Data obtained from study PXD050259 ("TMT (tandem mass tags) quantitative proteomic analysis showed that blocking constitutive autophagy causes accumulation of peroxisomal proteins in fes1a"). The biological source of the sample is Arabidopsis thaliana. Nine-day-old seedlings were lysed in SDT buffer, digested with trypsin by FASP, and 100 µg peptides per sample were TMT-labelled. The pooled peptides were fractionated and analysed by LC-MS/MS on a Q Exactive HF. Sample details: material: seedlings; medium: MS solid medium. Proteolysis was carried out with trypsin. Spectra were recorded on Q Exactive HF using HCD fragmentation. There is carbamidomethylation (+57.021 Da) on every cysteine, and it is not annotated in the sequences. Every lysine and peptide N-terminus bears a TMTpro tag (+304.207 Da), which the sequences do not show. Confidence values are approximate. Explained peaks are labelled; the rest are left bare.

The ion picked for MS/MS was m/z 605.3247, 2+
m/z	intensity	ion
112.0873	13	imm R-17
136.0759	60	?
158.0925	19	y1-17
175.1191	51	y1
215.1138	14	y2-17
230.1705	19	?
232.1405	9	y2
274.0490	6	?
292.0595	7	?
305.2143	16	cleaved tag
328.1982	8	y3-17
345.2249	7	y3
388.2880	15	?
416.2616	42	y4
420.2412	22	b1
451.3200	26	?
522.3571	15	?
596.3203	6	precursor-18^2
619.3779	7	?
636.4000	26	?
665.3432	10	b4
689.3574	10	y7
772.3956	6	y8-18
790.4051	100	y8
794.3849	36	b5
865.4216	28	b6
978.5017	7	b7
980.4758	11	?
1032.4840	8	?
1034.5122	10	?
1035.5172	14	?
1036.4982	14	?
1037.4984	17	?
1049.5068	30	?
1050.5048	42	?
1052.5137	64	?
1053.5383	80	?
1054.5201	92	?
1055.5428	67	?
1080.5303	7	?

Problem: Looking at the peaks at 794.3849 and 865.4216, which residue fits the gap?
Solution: A difference of 71.0367 is observed; it matches alanine (A), residue mass 71.0371.

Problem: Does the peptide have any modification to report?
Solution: Nope.

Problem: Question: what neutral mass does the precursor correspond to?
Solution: The value is 1208.635 Da, the product of (m/z − 1.00728) and 2.

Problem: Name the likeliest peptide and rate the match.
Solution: DTSGEALGR, firm